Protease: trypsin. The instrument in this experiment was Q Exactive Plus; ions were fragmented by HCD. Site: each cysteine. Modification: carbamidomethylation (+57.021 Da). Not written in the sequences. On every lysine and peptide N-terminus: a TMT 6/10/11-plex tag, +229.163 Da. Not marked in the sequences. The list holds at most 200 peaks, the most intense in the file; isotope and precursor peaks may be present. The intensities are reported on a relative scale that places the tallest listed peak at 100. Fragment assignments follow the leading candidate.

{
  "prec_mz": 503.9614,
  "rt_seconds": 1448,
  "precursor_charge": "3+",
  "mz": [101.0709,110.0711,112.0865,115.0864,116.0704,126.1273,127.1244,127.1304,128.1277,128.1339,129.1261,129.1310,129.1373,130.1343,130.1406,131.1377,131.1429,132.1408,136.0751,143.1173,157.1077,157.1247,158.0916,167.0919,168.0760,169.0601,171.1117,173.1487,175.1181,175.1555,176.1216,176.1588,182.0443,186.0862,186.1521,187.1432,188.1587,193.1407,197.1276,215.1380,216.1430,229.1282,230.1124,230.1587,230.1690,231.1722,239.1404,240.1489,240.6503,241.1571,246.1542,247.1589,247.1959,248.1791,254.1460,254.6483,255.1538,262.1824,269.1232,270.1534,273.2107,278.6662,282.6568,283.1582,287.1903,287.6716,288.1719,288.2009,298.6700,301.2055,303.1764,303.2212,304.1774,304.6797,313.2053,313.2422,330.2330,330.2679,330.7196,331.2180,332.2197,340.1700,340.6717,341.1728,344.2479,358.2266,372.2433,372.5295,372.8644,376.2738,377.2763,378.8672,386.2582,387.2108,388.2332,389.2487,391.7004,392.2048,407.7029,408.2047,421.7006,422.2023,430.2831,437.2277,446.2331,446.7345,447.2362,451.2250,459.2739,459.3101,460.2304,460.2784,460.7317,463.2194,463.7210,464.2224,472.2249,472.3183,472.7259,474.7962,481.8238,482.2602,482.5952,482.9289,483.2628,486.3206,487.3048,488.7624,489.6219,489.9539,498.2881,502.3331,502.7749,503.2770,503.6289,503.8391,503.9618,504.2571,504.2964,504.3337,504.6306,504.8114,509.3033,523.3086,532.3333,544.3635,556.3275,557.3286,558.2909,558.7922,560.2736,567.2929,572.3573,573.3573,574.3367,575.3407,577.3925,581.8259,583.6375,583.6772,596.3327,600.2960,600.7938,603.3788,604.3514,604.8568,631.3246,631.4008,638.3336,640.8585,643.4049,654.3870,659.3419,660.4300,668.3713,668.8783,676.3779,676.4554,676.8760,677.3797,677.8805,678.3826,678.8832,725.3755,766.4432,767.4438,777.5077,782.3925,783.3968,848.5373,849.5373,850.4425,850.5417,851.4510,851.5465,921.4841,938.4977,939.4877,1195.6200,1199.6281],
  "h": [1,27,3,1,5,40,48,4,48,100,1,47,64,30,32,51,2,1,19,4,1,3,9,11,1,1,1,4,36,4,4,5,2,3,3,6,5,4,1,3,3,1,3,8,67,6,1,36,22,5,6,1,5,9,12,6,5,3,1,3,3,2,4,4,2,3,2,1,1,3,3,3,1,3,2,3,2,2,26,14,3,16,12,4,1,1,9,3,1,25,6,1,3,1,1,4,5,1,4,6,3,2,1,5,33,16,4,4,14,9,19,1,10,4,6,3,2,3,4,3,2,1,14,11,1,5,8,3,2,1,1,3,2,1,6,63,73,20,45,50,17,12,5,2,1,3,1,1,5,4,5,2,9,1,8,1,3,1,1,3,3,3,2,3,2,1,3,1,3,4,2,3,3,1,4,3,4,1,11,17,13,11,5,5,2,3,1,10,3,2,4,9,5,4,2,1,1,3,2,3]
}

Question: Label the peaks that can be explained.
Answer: 175.1181 (y1+), 303.1764 (y2+), 660.4300 (y3+), 330.7196 (y3++), 388.2332 (y4++), 459.2739 (b2+), 572.3573 (b3+), 850.4425 (b5+), 604.3514 (b6++), 157.1077 (y1-H2O+), 158.0916 (y1-NH3+), 643.4049 (y3-NH3+), 581.8259 (y7-NH3++), 303.2212 (a1+), 544.3635 (a3+), 498.2881 (prec-NH3+++), 503.9618 (prec+++), 101.0709 (imm Q), 112.0865 (imm R-NH3), 136.0751 (imm Y), 230.1690 (intact tag), 126.1273 (reporter ion), 127.1244 (reporter ion), 127.1304 (reporter ion), 128.1277 (reporter ion), 128.1339 (reporter ion), 129.1261 (reporter ion), 129.1310 (reporter ion), 129.1373 (reporter ion), 130.1343 (reporter ion), 130.1406 (reporter ion), 131.1377 (reporter ion), 131.1429 (reporter ion), 132.1408 (reporter ion 13C), 176.1216 (y1+ 13C), 231.1722 (intact tag 13C), 331.2180 (y3++ 13C), 460.2784 (b2+ 13C), 504.2964 (prec+++ 13C), 504.6306 (prec+++ 13C2), 573.3573 (b3+ 13C), 604.8568 (b6++ 13C), 851.4510 (b5+ 13C)

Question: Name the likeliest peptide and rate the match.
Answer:
1) TQLYDKQR	95%